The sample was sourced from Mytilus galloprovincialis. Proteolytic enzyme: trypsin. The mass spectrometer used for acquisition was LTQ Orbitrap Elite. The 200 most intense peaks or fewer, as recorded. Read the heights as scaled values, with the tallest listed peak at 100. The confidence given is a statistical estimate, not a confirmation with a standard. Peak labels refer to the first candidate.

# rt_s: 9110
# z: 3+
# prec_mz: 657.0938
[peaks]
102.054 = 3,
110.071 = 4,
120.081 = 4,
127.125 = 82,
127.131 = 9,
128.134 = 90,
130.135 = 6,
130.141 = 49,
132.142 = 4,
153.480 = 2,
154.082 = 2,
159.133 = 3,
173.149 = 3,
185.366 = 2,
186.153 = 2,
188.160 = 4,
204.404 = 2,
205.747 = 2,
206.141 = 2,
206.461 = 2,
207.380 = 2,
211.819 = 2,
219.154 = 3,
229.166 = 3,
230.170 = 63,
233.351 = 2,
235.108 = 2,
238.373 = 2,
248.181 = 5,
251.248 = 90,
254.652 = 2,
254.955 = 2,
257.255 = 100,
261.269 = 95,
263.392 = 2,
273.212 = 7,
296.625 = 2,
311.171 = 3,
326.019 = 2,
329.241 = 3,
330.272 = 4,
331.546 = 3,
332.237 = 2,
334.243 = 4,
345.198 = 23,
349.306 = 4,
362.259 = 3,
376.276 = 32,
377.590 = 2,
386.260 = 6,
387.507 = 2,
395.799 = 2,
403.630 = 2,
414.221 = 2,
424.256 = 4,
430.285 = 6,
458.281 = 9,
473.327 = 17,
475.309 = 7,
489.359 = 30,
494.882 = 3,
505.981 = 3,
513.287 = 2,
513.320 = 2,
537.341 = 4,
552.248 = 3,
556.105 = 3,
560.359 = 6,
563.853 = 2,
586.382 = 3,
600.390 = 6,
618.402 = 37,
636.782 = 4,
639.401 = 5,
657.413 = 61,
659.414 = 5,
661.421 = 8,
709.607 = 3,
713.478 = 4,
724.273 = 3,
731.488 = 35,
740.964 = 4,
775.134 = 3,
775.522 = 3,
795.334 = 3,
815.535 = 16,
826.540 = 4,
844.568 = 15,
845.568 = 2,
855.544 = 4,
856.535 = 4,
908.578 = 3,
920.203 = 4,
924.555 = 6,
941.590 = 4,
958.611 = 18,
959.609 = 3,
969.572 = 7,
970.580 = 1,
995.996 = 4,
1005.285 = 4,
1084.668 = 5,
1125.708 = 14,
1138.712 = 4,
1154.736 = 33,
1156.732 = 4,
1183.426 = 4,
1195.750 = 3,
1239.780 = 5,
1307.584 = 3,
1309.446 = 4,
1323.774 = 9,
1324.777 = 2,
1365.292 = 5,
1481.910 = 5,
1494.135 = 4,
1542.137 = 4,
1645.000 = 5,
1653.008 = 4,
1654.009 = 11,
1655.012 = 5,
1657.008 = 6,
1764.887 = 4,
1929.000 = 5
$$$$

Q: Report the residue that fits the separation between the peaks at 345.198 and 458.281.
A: Difference 113.083, in line with leucine or isoleucine (L/I) (residue mass 113.084).

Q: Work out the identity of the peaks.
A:
128.134: reporter
127.125: reporter
230.170: intact tag
130.141: reporter
618.402: y(3)
731.488: y(4)
1154.736: y(8)
376.276: y(1)
489.359: y(2)
345.198: b(1)
958.611: y(6)
815.535: b(3)
844.568: y(5)
1125.708: b(6)
127.131: reporter
458.281: b(2)
600.390: y(3)-H2O
430.285: a(2)
130.135: reporter
941.590: y(6)-NH3
740.964: b(9) 2+
424.256: int PVNL
713.478: y(4)-H2O
537.341: int PVNLL
311.171: int PVN
959.609: y(6) isotope
102.054: imm(E)
845.568: y(5) isotope

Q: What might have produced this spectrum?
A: (tmt)-DLK(tmt)PVNLLEIK(tmt)
Conf.: very strong, 99%